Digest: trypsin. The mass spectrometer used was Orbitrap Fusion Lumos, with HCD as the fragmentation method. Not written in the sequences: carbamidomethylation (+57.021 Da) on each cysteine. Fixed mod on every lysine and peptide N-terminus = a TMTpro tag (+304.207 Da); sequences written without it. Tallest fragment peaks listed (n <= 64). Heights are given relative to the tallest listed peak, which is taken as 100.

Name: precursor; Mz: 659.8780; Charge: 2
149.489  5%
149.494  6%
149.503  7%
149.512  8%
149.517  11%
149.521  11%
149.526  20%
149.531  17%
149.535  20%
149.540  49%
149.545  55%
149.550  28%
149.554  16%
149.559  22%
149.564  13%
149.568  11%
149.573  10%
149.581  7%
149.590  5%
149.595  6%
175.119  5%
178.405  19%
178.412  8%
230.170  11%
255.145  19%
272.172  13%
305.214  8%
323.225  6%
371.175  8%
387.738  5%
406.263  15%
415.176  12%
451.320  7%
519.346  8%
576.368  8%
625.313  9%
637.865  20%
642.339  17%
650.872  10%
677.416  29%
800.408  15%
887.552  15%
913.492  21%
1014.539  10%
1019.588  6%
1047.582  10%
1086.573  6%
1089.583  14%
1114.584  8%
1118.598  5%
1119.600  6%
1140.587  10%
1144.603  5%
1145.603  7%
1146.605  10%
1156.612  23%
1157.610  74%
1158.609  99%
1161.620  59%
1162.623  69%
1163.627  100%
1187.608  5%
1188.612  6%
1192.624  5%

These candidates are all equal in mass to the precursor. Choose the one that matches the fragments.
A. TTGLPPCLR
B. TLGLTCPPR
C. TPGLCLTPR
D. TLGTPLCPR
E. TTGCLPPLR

Answer: D, TLGTPLCPR.

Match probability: 99%
Peak assignments: y1 (175.12), y2-17 (255.15), y2 (272.17), intact tag (305.21), b1 (406.26), y3-17 (415.18), b2 (519.35), b3 (576.37), y5-17 (625.31), y5 (642.34), prec-18^2 (650.87), b4 (677.42), y7 (800.41), b6 (887.55), y8 (913.49), a7 (1019.59), b7 (1047.58)